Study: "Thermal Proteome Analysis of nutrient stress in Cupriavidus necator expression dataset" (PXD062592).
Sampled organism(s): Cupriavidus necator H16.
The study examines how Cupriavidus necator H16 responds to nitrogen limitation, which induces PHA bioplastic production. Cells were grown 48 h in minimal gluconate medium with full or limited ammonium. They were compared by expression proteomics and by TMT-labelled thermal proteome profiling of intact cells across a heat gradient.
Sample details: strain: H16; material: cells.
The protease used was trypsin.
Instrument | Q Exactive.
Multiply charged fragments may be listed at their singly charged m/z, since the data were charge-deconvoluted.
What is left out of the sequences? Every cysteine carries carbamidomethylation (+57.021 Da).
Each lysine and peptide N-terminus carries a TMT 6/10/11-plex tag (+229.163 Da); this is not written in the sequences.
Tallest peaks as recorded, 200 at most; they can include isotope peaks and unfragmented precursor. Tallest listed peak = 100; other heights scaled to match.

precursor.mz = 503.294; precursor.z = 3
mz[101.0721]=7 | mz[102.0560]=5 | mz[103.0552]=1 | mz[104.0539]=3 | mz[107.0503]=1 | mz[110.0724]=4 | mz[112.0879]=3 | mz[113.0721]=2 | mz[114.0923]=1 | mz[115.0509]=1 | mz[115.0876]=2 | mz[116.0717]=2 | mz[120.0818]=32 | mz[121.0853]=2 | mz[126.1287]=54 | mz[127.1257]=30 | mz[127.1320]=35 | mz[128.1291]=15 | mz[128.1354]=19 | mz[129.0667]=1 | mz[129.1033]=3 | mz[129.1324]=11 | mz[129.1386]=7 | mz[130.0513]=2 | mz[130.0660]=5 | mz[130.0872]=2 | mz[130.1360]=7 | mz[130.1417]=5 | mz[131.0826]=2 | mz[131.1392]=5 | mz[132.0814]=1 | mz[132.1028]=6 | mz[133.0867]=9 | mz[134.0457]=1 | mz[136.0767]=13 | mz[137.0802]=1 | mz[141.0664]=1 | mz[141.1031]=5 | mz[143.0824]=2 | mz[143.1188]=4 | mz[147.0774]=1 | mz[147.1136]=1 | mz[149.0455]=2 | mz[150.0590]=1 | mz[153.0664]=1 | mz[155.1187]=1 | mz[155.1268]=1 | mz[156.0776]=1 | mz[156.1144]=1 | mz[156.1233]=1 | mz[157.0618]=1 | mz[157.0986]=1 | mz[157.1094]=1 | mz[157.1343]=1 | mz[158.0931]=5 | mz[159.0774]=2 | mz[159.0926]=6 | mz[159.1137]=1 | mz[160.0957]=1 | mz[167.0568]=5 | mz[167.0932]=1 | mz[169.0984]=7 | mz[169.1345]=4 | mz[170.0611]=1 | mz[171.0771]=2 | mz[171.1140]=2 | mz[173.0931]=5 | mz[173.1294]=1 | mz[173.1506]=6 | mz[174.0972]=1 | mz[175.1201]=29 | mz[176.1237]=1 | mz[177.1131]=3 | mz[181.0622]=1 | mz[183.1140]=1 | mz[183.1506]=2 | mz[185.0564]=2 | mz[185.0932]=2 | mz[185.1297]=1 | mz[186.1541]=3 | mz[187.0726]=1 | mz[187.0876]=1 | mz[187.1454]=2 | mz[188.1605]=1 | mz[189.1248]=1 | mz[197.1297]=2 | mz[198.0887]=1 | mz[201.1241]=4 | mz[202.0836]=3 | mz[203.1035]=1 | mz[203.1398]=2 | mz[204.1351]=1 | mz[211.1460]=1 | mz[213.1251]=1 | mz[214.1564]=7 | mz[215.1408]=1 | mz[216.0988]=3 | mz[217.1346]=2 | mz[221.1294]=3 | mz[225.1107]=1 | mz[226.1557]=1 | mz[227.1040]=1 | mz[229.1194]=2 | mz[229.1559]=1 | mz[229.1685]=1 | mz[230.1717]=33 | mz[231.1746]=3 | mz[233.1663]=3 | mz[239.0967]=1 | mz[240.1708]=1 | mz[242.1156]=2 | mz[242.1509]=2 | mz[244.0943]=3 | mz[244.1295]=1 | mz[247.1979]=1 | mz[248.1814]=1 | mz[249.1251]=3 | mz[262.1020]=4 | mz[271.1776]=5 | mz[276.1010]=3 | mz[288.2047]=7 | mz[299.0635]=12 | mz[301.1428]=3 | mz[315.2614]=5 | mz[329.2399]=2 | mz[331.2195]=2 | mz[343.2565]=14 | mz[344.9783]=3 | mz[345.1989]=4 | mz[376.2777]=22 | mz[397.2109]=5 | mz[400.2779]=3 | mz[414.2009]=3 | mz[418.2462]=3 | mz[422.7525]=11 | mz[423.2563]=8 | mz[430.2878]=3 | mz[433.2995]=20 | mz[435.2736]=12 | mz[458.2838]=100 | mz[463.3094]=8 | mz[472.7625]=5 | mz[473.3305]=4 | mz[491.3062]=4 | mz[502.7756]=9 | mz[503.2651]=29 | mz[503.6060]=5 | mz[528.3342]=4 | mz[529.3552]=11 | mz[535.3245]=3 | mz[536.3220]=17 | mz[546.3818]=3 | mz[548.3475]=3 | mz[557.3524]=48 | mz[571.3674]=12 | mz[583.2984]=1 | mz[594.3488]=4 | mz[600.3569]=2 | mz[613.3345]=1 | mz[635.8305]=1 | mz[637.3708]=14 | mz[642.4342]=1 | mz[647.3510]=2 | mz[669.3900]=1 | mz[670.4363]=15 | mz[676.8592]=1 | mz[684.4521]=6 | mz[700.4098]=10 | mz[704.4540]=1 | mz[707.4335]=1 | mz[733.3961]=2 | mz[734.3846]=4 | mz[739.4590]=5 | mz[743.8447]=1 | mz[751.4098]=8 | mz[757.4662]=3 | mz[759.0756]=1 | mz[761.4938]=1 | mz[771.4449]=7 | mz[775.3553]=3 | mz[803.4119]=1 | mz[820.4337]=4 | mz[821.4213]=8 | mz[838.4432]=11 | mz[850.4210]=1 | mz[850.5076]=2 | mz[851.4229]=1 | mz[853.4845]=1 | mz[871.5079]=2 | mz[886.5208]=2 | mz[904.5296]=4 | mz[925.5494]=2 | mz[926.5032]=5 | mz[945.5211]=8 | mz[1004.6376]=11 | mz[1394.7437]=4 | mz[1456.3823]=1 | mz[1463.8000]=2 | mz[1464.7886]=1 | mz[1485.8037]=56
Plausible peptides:
* LDVLSNTTFLR 99%
Molecular formula: C65[13C]4H115N16[15N]O20
Theoretical neutral mass: 1506.8609 Da
Explained intensity: 53%
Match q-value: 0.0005
Precursor neutral mass: 1506.860 Da
Order not fixed by the main ion series: none
Peak labels: imm(R-NH3) (112.0879) | imm(F) (120.0818) | imm(F) isotope (121.0853) | reporter ion (126.1287) | reporter ion (127.1257) | reporter ion (127.1320) | reporter ion (128.1291) | reporter ion (128.1354) | reporter ion (129.1324) | reporter ion (129.1386) | reporter ion (130.1360) | reporter ion (130.1417) | reporter ion (131.1392) | y1-H2O (157.1094) | y1-NH3 (158.0931) | int LS-CO (173.1294) | y1 (175.1201) | y1 isotope (176.1237) | int LS-H2O (183.1140) | int TT-H2O (185.0932) | int NT-H2O (198.0887) | int LS (201.1241) | int SN (202.0836) | int TT (203.1035) | int NT (216.0988) | int TF-CO (221.1294) | whole tag (230.1717) | whole tag isotope (231.1746) | int TF (249.1251) | y2-NH3 (271.1776) | y2 (288.2047) | a1 (315.2614) | b1 (343.2565) | y3-NH3 (418.2462) | a2 (430.2878) | y3 (435.2736) | b2 (458.2838) | a3 (529.3552) | y4 (536.3220) | b3 (557.3524) | y5 (637.3708) | b4 (670.4363) | y6-H2O (733.3961) | y6-NH3 (734.3846) | b5-H2O (739.4590) | y6 (751.4098) | b5 (757.4662) | y7-H2O (820.4337) | y7-NH3 (821.4213) | y7 (838.4432) | b6 (871.5079)